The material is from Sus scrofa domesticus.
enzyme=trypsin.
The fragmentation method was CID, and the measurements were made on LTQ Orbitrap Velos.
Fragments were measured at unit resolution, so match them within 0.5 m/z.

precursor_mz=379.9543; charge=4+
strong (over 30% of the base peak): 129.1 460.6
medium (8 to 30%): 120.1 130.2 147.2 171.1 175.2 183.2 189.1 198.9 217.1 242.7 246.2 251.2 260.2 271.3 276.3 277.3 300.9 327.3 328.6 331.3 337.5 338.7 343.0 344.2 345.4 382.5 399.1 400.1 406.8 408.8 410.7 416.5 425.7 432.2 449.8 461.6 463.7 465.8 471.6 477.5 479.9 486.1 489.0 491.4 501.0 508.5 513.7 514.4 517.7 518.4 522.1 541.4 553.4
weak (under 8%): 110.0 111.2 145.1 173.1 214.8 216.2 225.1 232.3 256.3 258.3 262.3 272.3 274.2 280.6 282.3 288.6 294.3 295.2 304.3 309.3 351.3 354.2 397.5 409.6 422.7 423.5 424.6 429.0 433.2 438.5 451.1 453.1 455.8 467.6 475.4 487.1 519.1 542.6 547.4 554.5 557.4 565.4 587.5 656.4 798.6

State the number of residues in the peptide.
Residue count: 13.

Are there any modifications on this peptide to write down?
Yes, list carbamidomethylation on C7.

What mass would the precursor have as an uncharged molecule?
1515.788 Da, calculated as (m/z − 1.00728) × 4.

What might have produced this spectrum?
SKKFPLC(+57.02)DGSHIK
Estimated probability: 99%

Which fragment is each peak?
110.0  immonium H
120.1  immonium F
129.1  y(1)-H2O
147.2  y(1)
216.2  b(2)
246.2  b(4)²⁺
260.2  y(2)
328.6  y(6)²⁺
351.3  b(6)²⁺
408.8  y(7)²⁺
489.0  b(8)²⁺
491.4  b(4)
541.4  y(5)
587.5  y(10)²⁺
656.4  y(6)